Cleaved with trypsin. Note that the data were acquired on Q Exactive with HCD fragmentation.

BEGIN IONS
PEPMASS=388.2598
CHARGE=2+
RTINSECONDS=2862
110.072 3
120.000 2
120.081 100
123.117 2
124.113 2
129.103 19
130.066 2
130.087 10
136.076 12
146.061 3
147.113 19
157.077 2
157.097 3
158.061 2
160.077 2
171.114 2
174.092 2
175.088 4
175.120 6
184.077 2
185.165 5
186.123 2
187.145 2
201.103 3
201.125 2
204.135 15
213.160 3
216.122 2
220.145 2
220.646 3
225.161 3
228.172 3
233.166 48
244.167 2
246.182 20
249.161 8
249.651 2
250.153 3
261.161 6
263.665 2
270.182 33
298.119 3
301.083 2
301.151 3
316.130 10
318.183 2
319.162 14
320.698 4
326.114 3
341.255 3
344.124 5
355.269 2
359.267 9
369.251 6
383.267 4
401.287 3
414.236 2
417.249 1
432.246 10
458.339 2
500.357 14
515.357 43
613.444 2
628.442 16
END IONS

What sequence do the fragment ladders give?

With m/z 388.2598 and charge 2+, the precursor has a neutral mass of 774.505 Da.

Series: y; read from: C-terminus; start: water plus a proton (19.018):
y1 147.113: +128.095 = K
y2 246.182: +99.069 = V
y3 359.267: +113.085 = L/I
y4 458.339: +99.072 = V
y5 515.357: +57.018 = G
y6 628.442: +113.085 = L/I
The whole peptide (MH+) lies 147.07 above the last y ion, matching F

b ladder from the N-terminus, baseline proton = 1.007:
b2 261.161: +260.154 = maybe F + L/I; order not shown
b3 318.183: +57.022 = G
b4 417.249: +99.066 = V
Going from the last b ion to the whole peptide (MH+ minus water): 340.25 = residues left unassigned

The match is FLGVIVK (calculated mass 774.500 Da). The masses do not tell L from I, so that choice is not read from the ladders.

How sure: high, 99%
Ions assigned:
120.081 → immonium F
129.103 → y1-H2O
130.087 → y1-NH3
147.113 → y1
157.097 → GV internal
171.114 → LG internal
185.165 → VI-CO internal
213.160 → VI internal
228.172 → y2-H2O
233.166 → a2
246.182 → y2
261.161 → b2
270.182 → LGV internal
318.183 → b3
341.255 → y3-H2O
359.267 → y3
369.251 → GVIV internal
383.267 → LGVI internal
417.249 → b4
458.339 → y4
515.357 → y5
628.442 → y6